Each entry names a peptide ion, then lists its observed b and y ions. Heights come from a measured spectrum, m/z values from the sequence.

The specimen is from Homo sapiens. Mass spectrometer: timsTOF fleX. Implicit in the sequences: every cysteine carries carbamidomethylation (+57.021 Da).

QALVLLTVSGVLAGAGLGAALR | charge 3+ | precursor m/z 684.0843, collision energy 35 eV
856.500/999 "y10"
838.540/862 "b8"
785.463/653 "y9"
657.404/624 "y7"
1125.674/439 "y13"
359.240/434 "y3"
638.424/404 "b6"
487.299/385 "y5"
1081.662/346 "b11"
600.383/341 "y6"
982.593/341 "b10"
728.441/317 "y8"
739.471/288 "b7"
969.584/273 "y11"
430.277/258 "y4"
525.340/185 "b5"
869.533/122 "y19++"
1212.706/58 "y14"

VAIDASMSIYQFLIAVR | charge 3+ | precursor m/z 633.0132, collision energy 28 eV
714.389/999 "y12++"
399.224/913 "b4"
571.393/593 "y5"
718.461/466 "y6"
1009.583/446 "y8"
557.293/393 "b6"
888.450/380 "b9"
458.309/373 "y4"
1051.513/306 "b10"
775.365/73 "b8"
846.520/73 "y7"
1326.640/73 "b12"

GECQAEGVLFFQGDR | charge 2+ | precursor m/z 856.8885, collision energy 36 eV
882.447/999 "y7"
622.294/846 "y5"
831.330/782 "b8"
1038.537/601 "y9"
769.363/584 "y6"
944.414/473 "b9"
675.240/369 "b6"
1167.579/296 "y10"
1238.616/272 "y11"
546.198/267 "b5"
475.226/231 "y4"
732.262/197 "b7"
1091.483/189 "b10"
347.167/180 "y3"
981.515/168 "y8"
475.161/141 "b4"
347.102/79 "b3"
1538.658/75 "b14"
1238.551/63 "b11"
1366.610/62 "b12"
290.146/61 "y2"
1366.675/52 "y12"
1423.631/21 "b13"
1526.706/13 "y13"

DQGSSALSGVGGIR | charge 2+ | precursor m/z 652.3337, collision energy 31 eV
402.246/999 "y4"
645.368/829 "y7"
829.489/723 "y9"
1060.575/659 "y12"
546.215/648 "b6"
558.336/584 "y6"
659.299/584 "b7"
746.332/510 "b8"
916.521/510 "y10"
758.452/500 "y8"
501.314/319 "y5"
1003.553/117 "y11"